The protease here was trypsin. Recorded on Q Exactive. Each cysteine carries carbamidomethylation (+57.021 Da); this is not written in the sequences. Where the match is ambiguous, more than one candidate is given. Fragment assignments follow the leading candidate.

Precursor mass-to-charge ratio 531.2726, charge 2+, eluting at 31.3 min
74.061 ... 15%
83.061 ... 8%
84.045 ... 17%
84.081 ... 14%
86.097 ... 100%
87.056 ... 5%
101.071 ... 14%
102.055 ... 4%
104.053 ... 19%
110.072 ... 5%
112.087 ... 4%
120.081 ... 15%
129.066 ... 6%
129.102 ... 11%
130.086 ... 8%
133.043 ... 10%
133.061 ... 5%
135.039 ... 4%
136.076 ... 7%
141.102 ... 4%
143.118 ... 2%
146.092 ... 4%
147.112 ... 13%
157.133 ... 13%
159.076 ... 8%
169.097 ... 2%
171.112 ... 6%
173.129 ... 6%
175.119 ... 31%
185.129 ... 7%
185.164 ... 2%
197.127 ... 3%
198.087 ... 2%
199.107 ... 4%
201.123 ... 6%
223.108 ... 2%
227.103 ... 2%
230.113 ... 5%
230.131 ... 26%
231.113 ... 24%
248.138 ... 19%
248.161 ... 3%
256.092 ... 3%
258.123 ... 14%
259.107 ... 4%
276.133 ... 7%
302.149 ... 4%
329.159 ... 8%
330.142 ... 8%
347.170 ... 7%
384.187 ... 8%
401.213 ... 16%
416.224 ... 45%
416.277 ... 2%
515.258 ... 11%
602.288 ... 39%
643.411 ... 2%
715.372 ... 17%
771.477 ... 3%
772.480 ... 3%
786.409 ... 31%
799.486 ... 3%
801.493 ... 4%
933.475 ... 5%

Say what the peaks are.
- y1, 175.12
- y3, 401.21
- y4, 515.26
- y5, 602.29
- y6, 715.37
- y7, 786.41
- y8, 933.48
- b2, 276.13
- b3, 347.17
- y3-NH3, 384.19
- b2-H2O, 258.12
- b2-NH3, 259.11
- b3-H2O, 329.16
- b3-NH3, 330.14
- a1, 101.07
- a2, 248.14
- internal AL-CO, 157.13
- internal LS-CO, 173.13
- internal AL, 185.13
- internal PE-CO, 199.11
- internal LS, 201.12
- internal PE, 227.10
- imm E-H2O, 84.05
- imm L/I, 86.10
- imm N, 87.06
- imm E, 102.06
- imm R-NH3, 112.09
- imm F, 120.08

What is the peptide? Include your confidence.
QFALSNPER, near certain, 99%

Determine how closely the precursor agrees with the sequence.
Compared with the calculated m/z (531.2724), the error amounts to +0.5 ppm.

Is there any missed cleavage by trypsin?
The peptide contains none.